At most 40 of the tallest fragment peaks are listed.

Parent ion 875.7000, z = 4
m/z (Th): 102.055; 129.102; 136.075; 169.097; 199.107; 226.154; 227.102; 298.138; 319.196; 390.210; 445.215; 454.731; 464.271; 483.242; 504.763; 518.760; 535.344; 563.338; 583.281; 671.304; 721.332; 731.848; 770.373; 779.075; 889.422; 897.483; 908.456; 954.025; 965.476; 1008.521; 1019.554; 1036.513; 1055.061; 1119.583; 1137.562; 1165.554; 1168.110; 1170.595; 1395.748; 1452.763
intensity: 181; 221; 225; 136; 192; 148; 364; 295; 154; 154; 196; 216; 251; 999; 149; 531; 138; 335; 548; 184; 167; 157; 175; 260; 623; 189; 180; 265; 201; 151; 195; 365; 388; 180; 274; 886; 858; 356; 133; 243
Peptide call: (+42.01)-RVHVSEEGTEPEAMLQVLGPKPALPAGTEDTAK
Posterior probability: 60%
Observed mass: 3498.771 Da
Assigned peaks: 102.06 imm(E), 129.10 y_1-H2O, 319.20 y_3, 445.22 y_9++, 721.33 y_7, 889.42 y_9, 1170.60 y_12, 1395.75 y_14, 1452.76 y_15

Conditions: Sample source (organism): Homo sapiens. Experimental condition: strain: HEK293; material: cells; extract: total proteome; method: SILAC labelling; fraction: 09. Frag. method: HCD.